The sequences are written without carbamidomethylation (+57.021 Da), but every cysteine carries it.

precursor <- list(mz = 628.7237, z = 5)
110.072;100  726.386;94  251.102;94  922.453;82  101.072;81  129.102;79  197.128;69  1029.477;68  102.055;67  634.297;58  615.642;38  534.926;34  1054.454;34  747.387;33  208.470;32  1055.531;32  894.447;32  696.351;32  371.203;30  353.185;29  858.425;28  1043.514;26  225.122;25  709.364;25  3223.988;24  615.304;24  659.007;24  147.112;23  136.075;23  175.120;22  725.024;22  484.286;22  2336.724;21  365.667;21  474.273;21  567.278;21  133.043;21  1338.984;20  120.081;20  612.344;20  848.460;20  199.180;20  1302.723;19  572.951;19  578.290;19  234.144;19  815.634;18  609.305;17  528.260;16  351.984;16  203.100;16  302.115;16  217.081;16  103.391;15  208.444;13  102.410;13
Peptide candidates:
* [-17.0265]-QLQQQREEKEQHGLQLQSEINQLHSK (prob. 99%)
Modified residues: cyclisation to pyroglutamate on the N-terminus | Error: +0.5 ppm | Protein match: Early endosome antigen 1 (EEA1, Q15075) | Location: 397-422 | Organism: Homo sapiens | Precursor neutral mass: 3138.582 Da
Ion assignments: 101.072 -> immonium Q | 102.055 -> immonium E | 110.072 -> immonium H | 129.102 -> y1-H2O | 147.112 -> y1 | 197.128 -> a2 | 217.081 -> int. SE | 225.122 -> b2 | 234.144 -> y2 | 353.185 -> b3 | 371.203 -> y3 | 484.286 -> y4 | 534.926 -> b13^3+ | 612.344 -> y5 | 615.304 -> b15^3+ | 615.642 -> b15^3+ iso1 | 709.364 -> y6-NH3 | 726.386 -> y6 | 747.387 -> b6-H2O | 858.425 -> b14^2+ | 894.447 -> b7 | 922.453 -> b15^2+

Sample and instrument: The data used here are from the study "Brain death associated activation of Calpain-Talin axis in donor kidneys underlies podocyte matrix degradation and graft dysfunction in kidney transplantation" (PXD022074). organism=Homo sapiens. Conditions of this sample: run type: fraction series; material: kidney cortex biopsy, pooled; fraction: gel slice 05. Proteins were proteolysed with trypsin. MS instrument: Q Exactive HF.